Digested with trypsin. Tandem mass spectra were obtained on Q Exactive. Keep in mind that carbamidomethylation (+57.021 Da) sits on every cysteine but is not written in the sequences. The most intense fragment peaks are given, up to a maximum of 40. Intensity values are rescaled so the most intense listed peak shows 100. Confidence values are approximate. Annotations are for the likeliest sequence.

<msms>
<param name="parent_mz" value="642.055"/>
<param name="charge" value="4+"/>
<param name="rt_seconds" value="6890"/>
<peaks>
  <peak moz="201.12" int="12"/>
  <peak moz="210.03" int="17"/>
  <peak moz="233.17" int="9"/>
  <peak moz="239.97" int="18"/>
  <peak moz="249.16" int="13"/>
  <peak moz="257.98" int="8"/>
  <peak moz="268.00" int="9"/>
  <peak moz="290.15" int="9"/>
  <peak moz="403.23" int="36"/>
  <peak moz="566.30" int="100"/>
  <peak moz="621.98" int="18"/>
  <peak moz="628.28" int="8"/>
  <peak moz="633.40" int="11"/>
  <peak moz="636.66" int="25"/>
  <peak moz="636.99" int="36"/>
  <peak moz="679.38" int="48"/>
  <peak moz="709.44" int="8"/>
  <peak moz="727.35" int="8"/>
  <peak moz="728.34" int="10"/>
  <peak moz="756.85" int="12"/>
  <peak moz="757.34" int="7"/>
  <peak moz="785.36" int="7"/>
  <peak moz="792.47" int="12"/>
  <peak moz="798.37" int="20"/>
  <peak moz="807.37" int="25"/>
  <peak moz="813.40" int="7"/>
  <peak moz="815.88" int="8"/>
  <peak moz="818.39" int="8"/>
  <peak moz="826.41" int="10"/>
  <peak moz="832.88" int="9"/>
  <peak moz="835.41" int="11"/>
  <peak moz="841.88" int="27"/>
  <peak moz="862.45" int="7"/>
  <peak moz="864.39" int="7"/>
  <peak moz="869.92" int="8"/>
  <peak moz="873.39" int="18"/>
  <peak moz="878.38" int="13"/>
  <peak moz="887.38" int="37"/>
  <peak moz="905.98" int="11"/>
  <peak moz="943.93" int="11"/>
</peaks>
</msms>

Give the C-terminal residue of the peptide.
That is arginine (R).

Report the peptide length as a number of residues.
Residue count: 21.

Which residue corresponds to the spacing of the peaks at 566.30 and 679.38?
Gap: 113.08 | Match: leucine or isoleucine (L/I) | Residue mass: 113.08

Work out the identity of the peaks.
233.17 [a2], 290.15 [y2], 403.23 [y3], 566.30 [y4], 628.28 [b5], 679.38 [y5], 727.35 [b6], 728.34 [b12^2+], 756.85 [b13^2+], 792.47 [y6], 798.37 [b14-H2O^2+], 807.37 [b14^2+], 826.41 [b7], 878.38 [b15-H2O^2+], 887.38 [b15^2+], 943.93 [b16^2+]

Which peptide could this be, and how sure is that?
IFDDHVVDRQDDGTCLLYIDR
P(correct): 99%
Alternatives: n/a

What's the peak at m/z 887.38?
m/z 887.38 = b15^2+; the first 15 residues (IFDDHVVDRQDDGTC), charge 2+.

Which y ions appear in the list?
y2, y3, y4, y5 and y6.